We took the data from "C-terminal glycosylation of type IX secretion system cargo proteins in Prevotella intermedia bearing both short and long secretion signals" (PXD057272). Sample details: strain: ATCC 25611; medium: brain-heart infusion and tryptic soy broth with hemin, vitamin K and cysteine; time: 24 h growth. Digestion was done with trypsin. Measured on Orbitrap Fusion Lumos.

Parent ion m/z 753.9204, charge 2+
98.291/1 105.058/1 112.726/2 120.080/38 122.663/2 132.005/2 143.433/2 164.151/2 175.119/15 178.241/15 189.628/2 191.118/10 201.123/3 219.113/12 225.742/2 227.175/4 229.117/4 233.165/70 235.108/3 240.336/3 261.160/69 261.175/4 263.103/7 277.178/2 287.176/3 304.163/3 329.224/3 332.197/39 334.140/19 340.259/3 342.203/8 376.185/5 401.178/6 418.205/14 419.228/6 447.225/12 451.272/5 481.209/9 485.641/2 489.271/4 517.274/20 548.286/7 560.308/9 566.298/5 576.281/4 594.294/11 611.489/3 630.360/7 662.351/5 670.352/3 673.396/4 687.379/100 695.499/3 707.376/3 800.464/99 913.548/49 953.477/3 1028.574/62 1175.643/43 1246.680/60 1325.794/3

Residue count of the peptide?
The peptide is 13 residues long.

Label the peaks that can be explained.
* 120.080 = imm(F)
* 175.119 = y1
* 191.118 = internal-FA-CO
* 201.123 = internal-DI-CO
* 219.113 = internal-FA
* 227.175 = internal-IL
* 229.117 = internal-DI
* 233.165 = a2
* 235.108 = internal-FD-CO
* 261.160 = b2
* 263.103 = internal-FD
* 304.163 = y2
* 332.197 = b3
* 334.140 = internal-AFD
* 342.203 = internal-DIL
* 376.185 = internal-FDI
* 401.178 = y3-NH3
* 418.205 = y3
* 447.225 = internal-AFDI
* 481.209 = internal-FAFD
* 489.271 = internal-FDIL
* 517.274 = y4
* 566.298 = a5
* 576.281 = b5-H2O
* 594.294 = b5
* 630.360 = y5
* 670.352 = y6-NH3
* 687.379 = y6
* 707.376 = b6
* 800.464 = y7
* 913.548 = y8
* 1028.574 = y9
* 1175.643 = y10
* 1246.680 = y11

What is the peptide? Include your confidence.
LFAFDILGLVNER
Assignment confidence: firm

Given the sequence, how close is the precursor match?
Calculation gives m/z 753.9194, hence an error of +1.3 ppm.

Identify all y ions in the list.
y1, y2, y3, y4, y5, y6, y7, y8, y9, y10 and y11.

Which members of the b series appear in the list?
b2, b3, b5 and b6.